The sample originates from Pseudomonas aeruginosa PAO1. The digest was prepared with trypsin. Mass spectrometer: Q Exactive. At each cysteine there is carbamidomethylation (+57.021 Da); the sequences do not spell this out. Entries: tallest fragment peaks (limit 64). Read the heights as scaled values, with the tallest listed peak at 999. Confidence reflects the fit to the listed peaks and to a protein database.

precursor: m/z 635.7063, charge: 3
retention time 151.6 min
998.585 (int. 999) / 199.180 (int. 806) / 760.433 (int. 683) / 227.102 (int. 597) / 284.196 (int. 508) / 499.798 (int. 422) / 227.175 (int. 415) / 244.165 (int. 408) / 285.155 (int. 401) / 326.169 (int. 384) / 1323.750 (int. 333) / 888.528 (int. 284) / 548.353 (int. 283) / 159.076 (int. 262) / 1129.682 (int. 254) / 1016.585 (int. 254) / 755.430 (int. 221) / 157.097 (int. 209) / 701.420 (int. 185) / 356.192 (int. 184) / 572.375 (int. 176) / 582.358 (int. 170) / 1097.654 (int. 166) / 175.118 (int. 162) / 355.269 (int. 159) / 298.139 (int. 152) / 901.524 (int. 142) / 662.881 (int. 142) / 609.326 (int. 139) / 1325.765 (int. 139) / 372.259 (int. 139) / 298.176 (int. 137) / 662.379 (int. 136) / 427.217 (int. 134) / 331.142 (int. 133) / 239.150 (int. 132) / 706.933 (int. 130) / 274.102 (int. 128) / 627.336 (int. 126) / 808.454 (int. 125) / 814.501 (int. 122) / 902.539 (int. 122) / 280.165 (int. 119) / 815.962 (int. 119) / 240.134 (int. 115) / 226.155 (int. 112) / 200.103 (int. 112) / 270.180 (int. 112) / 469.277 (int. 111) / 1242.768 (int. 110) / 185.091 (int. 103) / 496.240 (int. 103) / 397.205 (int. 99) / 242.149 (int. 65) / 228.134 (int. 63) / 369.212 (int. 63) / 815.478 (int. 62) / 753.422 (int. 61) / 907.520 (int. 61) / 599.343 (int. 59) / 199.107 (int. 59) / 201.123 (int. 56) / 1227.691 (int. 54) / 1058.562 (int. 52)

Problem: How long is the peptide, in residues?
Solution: Residue count: 18.

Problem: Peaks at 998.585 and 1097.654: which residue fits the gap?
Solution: The two peaks differ by 99.069; this matches valine (V), residue mass 99.068.

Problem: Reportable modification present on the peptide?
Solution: No, there is none to report.

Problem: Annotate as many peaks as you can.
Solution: [(244.165, "y2"), (372.259, "y3"), (572.375, "y5"), (701.420, "y6"), (814.501, "y7"), (901.524, "y8"), (998.585, "y9"), (499.798, "y9(2+)"), (1097.654, "y10"), (1323.750, "y12"), (662.379, "y12(2+)"), (227.175, "b2"), (284.196, "b3"), (582.358, "b6"), (808.454, "b8"), (907.520, "b9"), (226.155, "y2-H2O"), (199.180, "a2"), (157.097, "internal-GV"), (185.091, "internal-PS"), (199.107, "internal-PE-CO"), (200.103, "internal-QA"), (201.123, "internal-SL"), (227.102, "internal-PE"), (228.134, "internal-VQ"), (270.180, "internal-LGV"), (280.165, "internal-PSL-H2O"), (285.155, "internal-GVQ"), (298.139, "internal-APE"), (298.176, "internal-PSL"), (326.169, "internal-PEV"), (356.192, "internal-GVQA"), (397.205, "internal-APEV"), (427.217, "internal-PSLE"), (627.336, "internal-PSLESL"), (662.881, "y12(2+) iso1")]

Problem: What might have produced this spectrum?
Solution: LLGVQAPEVPSLESLKPK
Posterior probability: 99%
Likely co-fragmented peptide: TGDGCGLLIQKPDLFLR [z=3] - b2 159.076, y1 175.118, b3 274.102, y4 548.353, y6 760.433, y7 888.528, y8 1016.585